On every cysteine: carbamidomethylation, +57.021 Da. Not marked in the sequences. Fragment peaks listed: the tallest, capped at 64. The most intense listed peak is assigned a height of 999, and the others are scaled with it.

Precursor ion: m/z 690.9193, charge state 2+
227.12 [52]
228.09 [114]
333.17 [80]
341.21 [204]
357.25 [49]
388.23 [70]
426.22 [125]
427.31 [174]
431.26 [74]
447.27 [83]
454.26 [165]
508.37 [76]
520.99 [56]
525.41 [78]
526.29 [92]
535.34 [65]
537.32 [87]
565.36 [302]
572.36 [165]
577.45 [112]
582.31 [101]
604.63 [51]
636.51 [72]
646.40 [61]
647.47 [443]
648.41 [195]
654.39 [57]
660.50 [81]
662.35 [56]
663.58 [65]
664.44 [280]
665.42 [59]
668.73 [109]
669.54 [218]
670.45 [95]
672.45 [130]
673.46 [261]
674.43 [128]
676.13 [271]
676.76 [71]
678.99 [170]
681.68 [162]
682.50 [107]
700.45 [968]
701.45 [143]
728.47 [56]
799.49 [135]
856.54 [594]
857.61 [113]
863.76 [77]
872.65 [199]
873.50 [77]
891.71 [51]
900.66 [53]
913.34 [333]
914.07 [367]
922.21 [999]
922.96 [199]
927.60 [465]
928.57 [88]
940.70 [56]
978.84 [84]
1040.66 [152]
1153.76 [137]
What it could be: none found
Measured neutral mass: 1379.824 Da

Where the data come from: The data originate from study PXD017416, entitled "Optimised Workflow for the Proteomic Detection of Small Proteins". The sample was prepared from Bacillus subtilis subsp. subtilis str. 168. Conditions of this sample: strain: 168 trp+; material: cells; extract: Lys-C digest; method: LTQ Orbitrap Elite, CID. The experiment used CID for fragmentation. Low-resolution MS/MS; allow 0.5 m/z on fragment masses.